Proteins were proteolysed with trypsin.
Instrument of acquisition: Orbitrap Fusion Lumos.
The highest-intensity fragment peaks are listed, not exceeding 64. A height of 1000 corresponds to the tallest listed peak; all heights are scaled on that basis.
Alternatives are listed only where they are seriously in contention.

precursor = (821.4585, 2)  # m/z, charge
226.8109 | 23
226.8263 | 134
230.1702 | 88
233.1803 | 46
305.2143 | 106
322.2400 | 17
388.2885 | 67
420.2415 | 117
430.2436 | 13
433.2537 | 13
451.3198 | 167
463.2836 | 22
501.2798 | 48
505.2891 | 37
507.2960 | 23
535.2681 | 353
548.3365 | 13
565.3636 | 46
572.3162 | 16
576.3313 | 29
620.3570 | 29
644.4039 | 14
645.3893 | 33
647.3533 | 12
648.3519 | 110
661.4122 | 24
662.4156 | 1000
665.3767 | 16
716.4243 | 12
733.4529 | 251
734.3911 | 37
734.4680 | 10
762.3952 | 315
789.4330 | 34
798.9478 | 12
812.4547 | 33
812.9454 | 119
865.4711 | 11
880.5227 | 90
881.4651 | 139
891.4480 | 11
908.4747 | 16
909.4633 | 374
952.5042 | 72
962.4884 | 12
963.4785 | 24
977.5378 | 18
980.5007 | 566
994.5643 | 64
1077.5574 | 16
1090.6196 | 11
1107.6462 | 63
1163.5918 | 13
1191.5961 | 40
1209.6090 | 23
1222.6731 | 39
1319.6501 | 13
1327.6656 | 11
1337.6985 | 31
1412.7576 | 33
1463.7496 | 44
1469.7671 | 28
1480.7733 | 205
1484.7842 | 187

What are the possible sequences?
[+304.2071]-DDLNFAPNK[+304.2071]
Posterior probability: 99%

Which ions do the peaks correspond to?
cleaved tag 305.2143, b1 420.2415, y1 451.3198, b2 535.2681, y2-NH3 548.3365, y2 565.3636, a3 620.3570, y3-H2O 644.4039, y3-NH3 645.3893, b3 648.3519, y3 662.4156, y4-NH3 716.4243, y4 733.4529, b4 762.3952, prec-H2O²⁺ 812.4547, prec-NH3²⁺ 812.9454, y5 880.5227, a5 881.4651, b5-H2O 891.4480, b5 909.4633, a6 952.5042, b6-H2O 962.4884, b6-NH3 963.4785, y6-NH3 977.5378, b6 980.5007, y6 994.5643, b7 1077.5574, y7-NH3 1090.6196, y7 1107.6462, b8 1191.5961, y8 1222.6731

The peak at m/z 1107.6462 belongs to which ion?
m/z 1107.6462: y7, the last 7 residues (LNFAPNK), charge 1+.

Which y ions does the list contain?
y1, y2, y3, y4, y5, y6, y7 and y8.